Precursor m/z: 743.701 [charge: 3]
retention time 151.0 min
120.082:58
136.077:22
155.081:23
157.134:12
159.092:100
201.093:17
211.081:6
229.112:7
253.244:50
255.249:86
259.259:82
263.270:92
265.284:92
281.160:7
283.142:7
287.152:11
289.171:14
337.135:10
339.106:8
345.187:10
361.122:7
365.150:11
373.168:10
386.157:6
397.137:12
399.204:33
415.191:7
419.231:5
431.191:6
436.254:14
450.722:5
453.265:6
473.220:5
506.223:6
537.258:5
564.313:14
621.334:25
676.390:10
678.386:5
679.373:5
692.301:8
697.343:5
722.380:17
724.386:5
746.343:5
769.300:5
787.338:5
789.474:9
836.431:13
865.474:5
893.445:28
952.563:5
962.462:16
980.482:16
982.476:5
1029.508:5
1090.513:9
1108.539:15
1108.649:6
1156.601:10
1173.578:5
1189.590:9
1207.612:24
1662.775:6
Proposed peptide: (tmtpro)-MQGTNGSQVWDTAFAIQA
Est. probability: 99%
Modified residues: a TMTpro tag on the N-terminus
Elemental formula: C91[13C]7H150N24[15N]2O31S
Intensity explained: 32%
Bonds covered: 9 of 17
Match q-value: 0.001
Taxon: Cricetulus griseus
Neutral mass: 2228.081 Da
Specificity: one end was not made by the enzyme
Peak identities: 436.25 b1 | 564.31 b2 | 621.33 b3 | 722.38 b4 | 836.43 b5 | 893.45 b6 | 980.48 b7 | 1108.54 b8 | 1207.61 b9 | 962.46 b7-H2O | 1090.51 b8-H2O | 1189.59 b9-H2O | 1662.78 b13-H2O | 120.08 F immonium | 159.09 W immonium

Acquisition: Sample from Cricetulus griseus. Recorded for this sample: run type: fraction series; strain: CHO-K1 GS; material: cells; extract: tryptic peptides, high pH reversed-phase fraction; fraction: fraction 3. Digestion enzyme: trypsin. Instrument for these spectra: timsTOF Pro.